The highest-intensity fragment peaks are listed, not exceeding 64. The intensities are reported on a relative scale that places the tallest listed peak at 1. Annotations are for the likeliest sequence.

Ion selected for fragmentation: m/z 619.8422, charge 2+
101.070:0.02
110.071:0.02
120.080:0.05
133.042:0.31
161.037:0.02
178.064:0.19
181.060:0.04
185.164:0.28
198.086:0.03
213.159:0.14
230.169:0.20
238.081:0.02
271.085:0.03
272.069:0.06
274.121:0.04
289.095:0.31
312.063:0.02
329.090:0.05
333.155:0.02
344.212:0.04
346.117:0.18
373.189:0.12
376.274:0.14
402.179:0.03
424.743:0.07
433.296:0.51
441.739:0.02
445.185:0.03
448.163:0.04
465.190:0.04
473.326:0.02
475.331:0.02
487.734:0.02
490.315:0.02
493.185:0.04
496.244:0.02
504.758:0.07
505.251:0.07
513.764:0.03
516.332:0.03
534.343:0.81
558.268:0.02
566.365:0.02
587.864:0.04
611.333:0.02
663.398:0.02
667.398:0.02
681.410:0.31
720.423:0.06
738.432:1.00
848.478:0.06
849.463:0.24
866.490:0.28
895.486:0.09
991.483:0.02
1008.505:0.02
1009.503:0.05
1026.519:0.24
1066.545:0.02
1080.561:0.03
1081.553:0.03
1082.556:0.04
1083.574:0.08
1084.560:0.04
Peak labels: 101.070 immonium Q, 120.080 immonium F, 133.042 immonium C(cam), 185.164 a2, 213.159 b2, 230.169 cleaved tag, 274.121 int IC[+57.0215], 289.095 int C[+57.0215]Q, 333.155 int QGF, 346.117 int C[+57.0215]QG, 373.189 b3, 376.274 y1, 402.179 int IC[+57.0215]Q, 424.743 y6-H2O^2, 433.296 y2, 493.185 int C[+57.0215]QGF, 504.758 y7-H2O^2, 505.251 y7-NH3^2, 513.764 y7^2, 516.332 y3-H2O, 534.343 y3, 558.268 b5, 663.398 y4-H2O, 681.410 y4, 720.423 y5-H2O, 738.432 y5, 848.478 y6-H2O, 849.463 y6-NH3, 866.490 y6, 1008.505 y7-H2O, 1009.503 y7-NH3, 1026.519 y7
Likeliest peptide: VIC[+57.0215]QGFTGK[+229.1629]
Estimated probability: 0.99
PTMs: carbamidomethylation on C3 and a TMT 6/10/11-plex tag on K9 | Chemical formula: C52[13C]4H92N13[15N]O15S | Calculated monoisotopic mass: 1237.6692 Da | Error: +0.5 ppm | Intensity explained: 83% | Bonds covered: 7 of 8 | Source protein: Succinate--CoA ligase [ADP/GDP-forming] subunit alpha, mitochondrial (SUCLG1, A0ABI7VZX1) | Neutral mass: 1237.670 Da | Residues the ladder does not order: V1-I2

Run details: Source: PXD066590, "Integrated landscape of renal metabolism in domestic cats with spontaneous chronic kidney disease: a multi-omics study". This one is from Felis catus. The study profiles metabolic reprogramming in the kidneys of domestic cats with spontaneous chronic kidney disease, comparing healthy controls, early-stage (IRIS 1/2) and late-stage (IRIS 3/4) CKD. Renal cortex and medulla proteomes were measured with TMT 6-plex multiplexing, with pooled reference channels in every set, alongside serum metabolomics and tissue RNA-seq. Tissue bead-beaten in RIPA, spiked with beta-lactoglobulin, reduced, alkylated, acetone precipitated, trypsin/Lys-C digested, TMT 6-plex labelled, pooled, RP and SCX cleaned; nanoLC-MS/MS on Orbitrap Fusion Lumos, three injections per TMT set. Sample conditions: material: kidney cortex. The peptides come from proteins digested with trypsin. Mass spectrometer used: Orbitrap Fusion Lumos.